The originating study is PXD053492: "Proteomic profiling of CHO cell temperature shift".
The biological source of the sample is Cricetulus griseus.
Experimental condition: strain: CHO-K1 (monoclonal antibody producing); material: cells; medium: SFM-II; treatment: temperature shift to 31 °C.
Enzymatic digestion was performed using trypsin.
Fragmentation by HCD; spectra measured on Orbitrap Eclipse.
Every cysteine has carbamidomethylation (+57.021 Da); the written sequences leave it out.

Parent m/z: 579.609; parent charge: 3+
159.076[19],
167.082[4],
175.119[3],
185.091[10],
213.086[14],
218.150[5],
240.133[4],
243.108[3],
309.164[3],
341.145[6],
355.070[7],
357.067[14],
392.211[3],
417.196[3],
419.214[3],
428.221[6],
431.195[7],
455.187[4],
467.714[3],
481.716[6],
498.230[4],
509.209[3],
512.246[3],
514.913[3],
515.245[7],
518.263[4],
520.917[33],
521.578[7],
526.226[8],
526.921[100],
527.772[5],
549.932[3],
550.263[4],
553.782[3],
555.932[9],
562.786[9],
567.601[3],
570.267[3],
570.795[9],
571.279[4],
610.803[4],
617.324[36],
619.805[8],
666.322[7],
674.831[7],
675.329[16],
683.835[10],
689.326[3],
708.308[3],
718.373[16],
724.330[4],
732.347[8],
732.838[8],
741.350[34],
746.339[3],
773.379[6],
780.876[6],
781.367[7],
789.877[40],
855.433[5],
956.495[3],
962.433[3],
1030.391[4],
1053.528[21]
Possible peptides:
1. ASPDQNAPTHTPQSSAK [confident, 99%]
Modified residues: none | Molecular formula: C71H113N23O28 | Matched intensity: 72% | Backbone bonds with an ion: 13 of 16 | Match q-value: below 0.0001 | Residues whose order the peaks leave open: P12-Q13, A16-K17
Peak assignments:
159.076[19] b2,
167.082[4] int. SP-H2O,
175.119[3] unknown,
185.091[10] int. SP,
213.086[14] int. PD,
218.150[5] y2,
240.133[4] unknown,
243.108[3] int. QN,
309.164[3] y6 2+,
341.145[6] int. PDQ,
355.070[7] unknown,
357.067[14] unknown,
392.211[3] y4,
417.196[3] unknown,
419.214[3] y8-H2O 2+,
428.221[6] y8 2+,
431.195[7] unknown,
455.187[4] int. PDQN,
467.714[3] unknown,
481.716[6] unknown,
498.230[4] unknown,
509.209[3] unknown,
512.246[3] unknown,
514.913[3] unknown,
515.245[7] unknown,
518.263[4] y10-H2O 2+,
520.917[33] unknown,
521.578[7] unknown,
526.226[8] int. PDQNA,
526.921[100] y15 3+,
527.772[5] unknown,
549.932[3] unknown,
550.263[4] unknown,
553.782[3] y11-H2O 2+,
555.932[9] y16 3+,
562.786[9] y11 2+,
567.601[3] unknown,
570.267[3] unknown,
570.795[9] unknown,
571.279[4] unknown,
610.803[4] y12-H2O 2+,
617.324[36] y6,
619.805[8] y12 2+,
666.322[7] unknown,
674.831[7] y13-H2O 2+,
675.329[16] y13-NH3 2+,
683.835[10] y13 2+,
689.326[3] unknown,
708.308[3] b14-NH3 2+,
718.373[16] y7,
724.330[4] unknown,
732.347[8] y14-H2O 2+,
732.838[8] y14-NH3 2+,
741.350[34] y14 2+,
746.339[3] unknown,
773.379[6] unknown,
780.876[6] y15-H2O 2+,
781.367[7] y15-NH3 2+,
789.877[40] y15 2+,
855.433[5] y8,
956.495[3] y9,
962.433[3] unknown,
1030.391[4] unknown,
1053.528[21] y10